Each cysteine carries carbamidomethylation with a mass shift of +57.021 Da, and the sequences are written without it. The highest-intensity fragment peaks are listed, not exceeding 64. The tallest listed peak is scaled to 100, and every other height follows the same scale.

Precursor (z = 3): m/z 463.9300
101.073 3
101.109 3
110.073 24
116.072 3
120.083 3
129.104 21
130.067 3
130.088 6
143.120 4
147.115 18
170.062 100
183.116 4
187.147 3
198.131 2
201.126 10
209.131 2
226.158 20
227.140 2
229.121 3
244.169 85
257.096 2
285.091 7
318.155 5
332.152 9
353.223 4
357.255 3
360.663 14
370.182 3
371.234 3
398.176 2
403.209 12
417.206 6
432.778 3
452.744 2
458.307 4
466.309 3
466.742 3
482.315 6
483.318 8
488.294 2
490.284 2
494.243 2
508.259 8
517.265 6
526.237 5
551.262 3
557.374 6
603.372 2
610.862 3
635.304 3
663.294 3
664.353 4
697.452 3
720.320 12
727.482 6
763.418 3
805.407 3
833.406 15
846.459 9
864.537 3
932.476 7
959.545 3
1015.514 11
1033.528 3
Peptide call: no confident match
Measured neutral mass: 1388.768 Da

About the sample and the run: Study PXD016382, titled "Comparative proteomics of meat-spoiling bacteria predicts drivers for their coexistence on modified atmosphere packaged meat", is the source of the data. Experimental condition: material: bacterial cells; medium: meat simulation medium; time: exponential growth phase. Protein digestion was performed with trypsin. Acquisition details: instrument Q Exactive HF-X, fragmentation HCD.